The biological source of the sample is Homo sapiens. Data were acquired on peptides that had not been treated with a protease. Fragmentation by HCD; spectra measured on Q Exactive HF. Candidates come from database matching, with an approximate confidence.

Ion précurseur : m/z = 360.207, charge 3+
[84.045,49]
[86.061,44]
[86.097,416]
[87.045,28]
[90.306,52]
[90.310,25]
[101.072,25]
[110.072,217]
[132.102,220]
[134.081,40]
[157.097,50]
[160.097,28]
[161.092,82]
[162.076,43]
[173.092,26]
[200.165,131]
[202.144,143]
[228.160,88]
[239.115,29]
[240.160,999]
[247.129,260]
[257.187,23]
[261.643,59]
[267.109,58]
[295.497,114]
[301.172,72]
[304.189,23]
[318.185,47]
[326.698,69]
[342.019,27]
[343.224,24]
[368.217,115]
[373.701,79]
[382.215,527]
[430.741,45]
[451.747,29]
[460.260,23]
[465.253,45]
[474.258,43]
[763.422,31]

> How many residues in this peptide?
Residue count: 9.

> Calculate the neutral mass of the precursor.
1077.599 Da = 3 × (m/z − 1.00728).

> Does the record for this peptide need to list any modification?
No.

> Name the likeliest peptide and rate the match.
HEVRIQPSL (99%)

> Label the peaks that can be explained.
132.102 [y1], 267.109 [b2], 261.643 [b4++], 318.185 [b5++], 763.422 [b6], 382.215 [b6++], 430.741 [b7++], 474.258 [b8++], 373.701 [b6-NH3++], 465.253 [b8-H2O++], 239.115 [a2], 84.045 [imm(E-H2O)], 86.097 [imm(L/I)], 101.072 [imm(Q)], 110.072 [imm(H)]

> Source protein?
F-box only protein 38 (FBXO38, Q6PIJ6), residues 323 to 331.

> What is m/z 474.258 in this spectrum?
The peak at m/z 474.258 is the ion b8++, which here means the first 8 residues (HEVRIQPS), charge 2+.

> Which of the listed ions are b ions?
b2, b4, b5, b6, b7 and b8.

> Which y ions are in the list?
y1.